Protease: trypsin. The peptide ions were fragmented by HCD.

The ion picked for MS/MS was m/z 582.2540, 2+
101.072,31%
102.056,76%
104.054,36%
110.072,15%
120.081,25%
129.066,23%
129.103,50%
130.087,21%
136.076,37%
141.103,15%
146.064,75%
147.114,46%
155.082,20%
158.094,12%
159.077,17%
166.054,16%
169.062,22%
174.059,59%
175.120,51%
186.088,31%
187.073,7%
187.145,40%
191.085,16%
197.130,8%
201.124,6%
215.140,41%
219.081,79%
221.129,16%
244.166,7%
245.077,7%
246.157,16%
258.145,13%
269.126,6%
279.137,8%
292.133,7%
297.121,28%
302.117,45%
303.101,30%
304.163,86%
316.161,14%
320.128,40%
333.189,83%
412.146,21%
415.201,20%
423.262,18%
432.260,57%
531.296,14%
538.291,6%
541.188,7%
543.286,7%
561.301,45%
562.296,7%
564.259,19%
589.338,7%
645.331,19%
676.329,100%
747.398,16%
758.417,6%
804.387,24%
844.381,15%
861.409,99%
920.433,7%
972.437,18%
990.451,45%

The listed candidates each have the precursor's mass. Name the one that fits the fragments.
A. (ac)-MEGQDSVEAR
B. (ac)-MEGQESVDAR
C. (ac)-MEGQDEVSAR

C, (ac)-MEGQDEVSAR. Matching b and y ions: 9 for A, 8 for B and 11 for C.

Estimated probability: 90%
Fragment ions: 101.07 is immonium Q; 102.06 is immonium E; 104.05 is immonium M; 146.06 is a1+; 158.09 is y1-NH3+; 159.08 is internal SA; 169.06 is internal EG-H2O; 174.06 is b1+; 175.12 is y1+; 186.09 is internal GQ; 187.07 is internal EG; 245.08 is internal DE; 246.16 is y2+; 258.15 is internal VSA; 303.10 is b2+; 316.16 is y3-NH3+; 333.19 is y3+; 432.26 is y4+; 543.29 is y5-H2O+; 561.30 is y5+; 676.33 is y6+; 804.39 is y7+; 844.38 is y8-NH3+; 861.41 is y8+; 972.44 is y9-H2O+; 990.45 is y9+